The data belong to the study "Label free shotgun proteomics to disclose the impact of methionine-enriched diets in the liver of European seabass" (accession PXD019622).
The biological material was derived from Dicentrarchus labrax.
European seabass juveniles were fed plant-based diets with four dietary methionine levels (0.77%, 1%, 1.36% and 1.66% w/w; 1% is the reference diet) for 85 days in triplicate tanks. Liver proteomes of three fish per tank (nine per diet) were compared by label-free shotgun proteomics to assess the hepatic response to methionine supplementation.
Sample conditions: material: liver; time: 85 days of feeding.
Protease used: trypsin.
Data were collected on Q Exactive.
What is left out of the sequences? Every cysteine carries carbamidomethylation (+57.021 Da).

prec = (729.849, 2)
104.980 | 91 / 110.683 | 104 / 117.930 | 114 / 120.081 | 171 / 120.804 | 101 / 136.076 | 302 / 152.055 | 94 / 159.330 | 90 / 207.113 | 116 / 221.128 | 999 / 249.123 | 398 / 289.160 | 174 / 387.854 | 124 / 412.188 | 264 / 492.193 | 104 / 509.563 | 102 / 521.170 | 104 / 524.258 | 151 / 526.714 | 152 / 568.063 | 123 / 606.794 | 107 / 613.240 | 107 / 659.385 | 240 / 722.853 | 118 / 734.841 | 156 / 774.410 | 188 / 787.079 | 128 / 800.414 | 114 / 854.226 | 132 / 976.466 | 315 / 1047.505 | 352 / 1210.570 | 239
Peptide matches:
1. TFYASDDKLENR, near certain, 99%
PTMs: none; Formula: C63H95N17O23; Monoisotopic mass: 1457.6787 Da; Share of listed intensity explained: 62%; Bonds covered: 6 of 11; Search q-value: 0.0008; Precursor neutral mass: 1457.683 Da; Residues the ladder does not order: T1-F2, S5-D6, K8-E10, N11-R12
What each peak is: y2 = 289.160, y5 = 659.385, y6 = 774.410, y8 = 976.466, y9 = 1047.505, y9++ = 524.258, y10 = 1210.570, b2 = 249.123, b3 = 412.188, a2 = 221.128, imm F = 120.081, imm Y = 136.076